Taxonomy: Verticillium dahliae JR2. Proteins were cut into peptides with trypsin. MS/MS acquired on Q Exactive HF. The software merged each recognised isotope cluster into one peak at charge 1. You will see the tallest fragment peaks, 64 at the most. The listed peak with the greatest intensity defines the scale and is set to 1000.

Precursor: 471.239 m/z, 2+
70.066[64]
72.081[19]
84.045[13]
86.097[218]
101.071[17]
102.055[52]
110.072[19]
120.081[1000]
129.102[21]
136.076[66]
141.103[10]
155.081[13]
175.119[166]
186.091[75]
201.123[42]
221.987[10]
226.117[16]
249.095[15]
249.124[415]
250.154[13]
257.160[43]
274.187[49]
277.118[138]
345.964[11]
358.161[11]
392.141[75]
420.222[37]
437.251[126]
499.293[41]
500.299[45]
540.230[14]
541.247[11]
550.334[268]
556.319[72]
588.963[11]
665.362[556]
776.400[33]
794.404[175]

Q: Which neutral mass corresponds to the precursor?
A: 940.463 Da [(m/z − 1.00728) × 2].

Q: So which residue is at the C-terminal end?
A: It is arginine (R).

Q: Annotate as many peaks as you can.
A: y1 = 175.119, y2 = 274.187, y3 = 437.251, y4 = 550.334, y5 = 665.362, y6 = 794.404, b2 = 277.118, b3 = 392.141, y2-NH3 = 257.160, y3-NH3 = 420.222, y6-H2O = 776.400, a2 = 249.124, int. EDI = 358.161, Imm-V = 72.081, Imm-E-H2O = 84.045, Imm-L/I = 86.097, Imm-E = 102.055, Imm-F = 120.081, Imm-Y = 136.076

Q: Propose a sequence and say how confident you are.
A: FEDIYVR [confident, 99%]

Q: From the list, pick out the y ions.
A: y1, y2, y3, y4, y5 and y6.

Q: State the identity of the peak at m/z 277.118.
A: The peak at m/z 277.118 comes from b2, that is, the first 2 residues (FE), charge 1+.

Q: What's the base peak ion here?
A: The signal at m/z 120.081 is annotated Imm-F: the immonium ion of phenylalanine.